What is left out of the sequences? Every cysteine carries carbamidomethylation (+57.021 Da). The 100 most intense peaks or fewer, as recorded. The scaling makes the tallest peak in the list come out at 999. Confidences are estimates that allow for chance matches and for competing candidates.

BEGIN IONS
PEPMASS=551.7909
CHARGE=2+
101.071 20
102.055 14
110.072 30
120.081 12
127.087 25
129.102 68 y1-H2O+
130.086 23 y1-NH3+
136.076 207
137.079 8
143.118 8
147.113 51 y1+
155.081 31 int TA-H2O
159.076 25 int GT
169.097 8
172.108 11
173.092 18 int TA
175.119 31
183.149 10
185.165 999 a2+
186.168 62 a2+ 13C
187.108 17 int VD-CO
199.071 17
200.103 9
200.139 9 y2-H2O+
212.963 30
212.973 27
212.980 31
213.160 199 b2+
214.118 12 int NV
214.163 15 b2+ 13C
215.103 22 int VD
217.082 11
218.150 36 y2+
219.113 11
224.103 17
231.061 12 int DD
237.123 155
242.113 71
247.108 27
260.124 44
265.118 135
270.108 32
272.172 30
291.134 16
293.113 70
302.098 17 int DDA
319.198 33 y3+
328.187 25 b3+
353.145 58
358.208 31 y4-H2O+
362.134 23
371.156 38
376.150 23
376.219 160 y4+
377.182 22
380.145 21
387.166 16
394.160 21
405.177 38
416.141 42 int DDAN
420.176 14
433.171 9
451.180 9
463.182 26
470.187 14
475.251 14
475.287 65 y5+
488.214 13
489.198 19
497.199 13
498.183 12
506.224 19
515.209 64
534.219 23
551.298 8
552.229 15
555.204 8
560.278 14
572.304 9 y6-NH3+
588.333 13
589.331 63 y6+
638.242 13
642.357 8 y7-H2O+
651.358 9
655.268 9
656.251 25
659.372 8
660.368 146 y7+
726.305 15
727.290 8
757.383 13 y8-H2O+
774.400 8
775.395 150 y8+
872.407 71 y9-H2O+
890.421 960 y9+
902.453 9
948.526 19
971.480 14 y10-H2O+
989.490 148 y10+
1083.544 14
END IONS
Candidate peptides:
1) LVDDANVGTAK [high, 99%]
Monoisotopic mass: 1101.5666 Da
Intensity explained: 66%
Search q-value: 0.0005
Precursor neutral mass: 1101.567 Da
Order taken from the database: none

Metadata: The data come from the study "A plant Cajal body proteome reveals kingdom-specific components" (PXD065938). Organism(s): Nicotiana benthamiana. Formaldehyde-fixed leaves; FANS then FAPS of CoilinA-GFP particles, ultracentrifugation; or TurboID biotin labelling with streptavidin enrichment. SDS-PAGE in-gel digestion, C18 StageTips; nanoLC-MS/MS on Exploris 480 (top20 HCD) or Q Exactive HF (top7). Conditions of this sample: material: leaf; extract: streptavidin-enriched biotinylated proteins; treatment: biotin labelling; method: Q Exactive HF, top7; pooled peak list. Proteins were proteolysed with trypsin. Processing: isotope clusters collapsed and converted to charge 1; other peaks left as measured.